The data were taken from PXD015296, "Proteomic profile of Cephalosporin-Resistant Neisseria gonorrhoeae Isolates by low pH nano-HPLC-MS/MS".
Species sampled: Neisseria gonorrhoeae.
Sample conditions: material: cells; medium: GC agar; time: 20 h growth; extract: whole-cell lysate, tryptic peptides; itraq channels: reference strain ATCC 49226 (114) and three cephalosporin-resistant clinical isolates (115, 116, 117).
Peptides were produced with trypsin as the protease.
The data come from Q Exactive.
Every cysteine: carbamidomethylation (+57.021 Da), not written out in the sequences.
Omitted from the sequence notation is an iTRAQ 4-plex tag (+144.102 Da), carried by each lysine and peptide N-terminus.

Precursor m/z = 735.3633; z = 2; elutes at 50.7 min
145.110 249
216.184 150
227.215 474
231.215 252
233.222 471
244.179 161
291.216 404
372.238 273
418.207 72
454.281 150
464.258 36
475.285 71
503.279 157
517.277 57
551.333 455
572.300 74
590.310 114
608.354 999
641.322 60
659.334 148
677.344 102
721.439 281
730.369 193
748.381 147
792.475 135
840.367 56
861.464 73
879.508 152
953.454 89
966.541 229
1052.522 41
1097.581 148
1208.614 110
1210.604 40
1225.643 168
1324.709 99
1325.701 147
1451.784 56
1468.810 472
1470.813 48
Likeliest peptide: DSAVLFTEQCR (fairly confident, 90%)
Mods: only the fixed ones | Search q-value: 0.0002 | Observed mass: 1468.712 Da
Peak identities: 145.110 (cleaved tag); 418.207 (b_3); 517.277 (b_4); 840.367 (y_6); 953.454 (y_7); 1052.522 (y_8); 1210.604 (y_10)
Probable co-eluting peptide: VQMSSAIGPYK (2+), giving 291.216 (y_1); 372.238 (b_2); 454.281 (y_2); 503.279 (b_3); 551.333 (y_3); 590.310 (b_4); 608.354 (y_4); 677.344 (b_5); 721.439 (y_5); 748.381 (b_6); 792.475 (y_6); 861.464 (b_7); 879.508 (y_7); 966.541 (y_8); 1097.581 (y_9); 1225.643 (y_10)